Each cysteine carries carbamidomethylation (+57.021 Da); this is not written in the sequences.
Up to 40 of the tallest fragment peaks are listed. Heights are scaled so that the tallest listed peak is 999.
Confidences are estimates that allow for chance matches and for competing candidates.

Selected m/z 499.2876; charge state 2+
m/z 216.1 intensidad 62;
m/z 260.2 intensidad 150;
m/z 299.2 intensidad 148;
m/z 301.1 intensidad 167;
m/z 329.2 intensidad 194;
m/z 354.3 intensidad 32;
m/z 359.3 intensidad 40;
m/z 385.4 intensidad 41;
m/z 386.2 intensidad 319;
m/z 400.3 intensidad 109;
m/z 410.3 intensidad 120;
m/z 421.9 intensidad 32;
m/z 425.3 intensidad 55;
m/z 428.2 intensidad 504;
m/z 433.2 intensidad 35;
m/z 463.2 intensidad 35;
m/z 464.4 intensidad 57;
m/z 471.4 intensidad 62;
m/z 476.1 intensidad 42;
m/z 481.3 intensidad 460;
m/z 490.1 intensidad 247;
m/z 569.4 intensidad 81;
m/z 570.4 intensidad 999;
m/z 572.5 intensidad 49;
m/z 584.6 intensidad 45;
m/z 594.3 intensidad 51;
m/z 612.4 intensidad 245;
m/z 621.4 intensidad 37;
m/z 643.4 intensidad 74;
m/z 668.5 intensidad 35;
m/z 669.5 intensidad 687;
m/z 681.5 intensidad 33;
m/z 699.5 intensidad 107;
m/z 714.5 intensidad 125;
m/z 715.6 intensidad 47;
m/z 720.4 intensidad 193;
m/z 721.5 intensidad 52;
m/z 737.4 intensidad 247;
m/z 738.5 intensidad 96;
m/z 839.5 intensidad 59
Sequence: TGGLVAISGGR(+10.01) (secure)
Formula: C35[13C]6H74N10[15N]4O14 | Calculated mass: 996.5592 Da | Precursor mass error: +1.5 ppm | From protein: Penicillin binding protein 2 (pbpB, A0A0H3KCS5) | Residues: 369-379 | Precursor neutral mass: 996.561 Da | Residues whose order the peaks leave open: T1-G2, A6-I7, G9-R11
Labelled peaks: 570.4 (y6); 669.5 (y7); 428.2 (b5); 481.3 (b6-H2O); 386.2 (y4); 490.1 (precursor-H2O++); 612.4 (b7); 329.2 (b4); 301.1 (a4); 299.2 (y3); 410.3 (b5-H2O); 400.3 (a5); 699.5 (b8); 216.1 (b3); 839.5 (y9); 594.3 (b7-H2O); 681.5 (b8-H2O)

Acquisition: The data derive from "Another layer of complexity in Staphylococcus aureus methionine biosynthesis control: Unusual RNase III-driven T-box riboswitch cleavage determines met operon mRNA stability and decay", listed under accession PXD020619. Taxon: Staphylococcus aureus subsp. aureus str. Newman. Peptides were generated by digestion with trypsin. MS2 fragmentation method: CID. Fragments were measured at unit resolution, so match them within 0.5 m/z.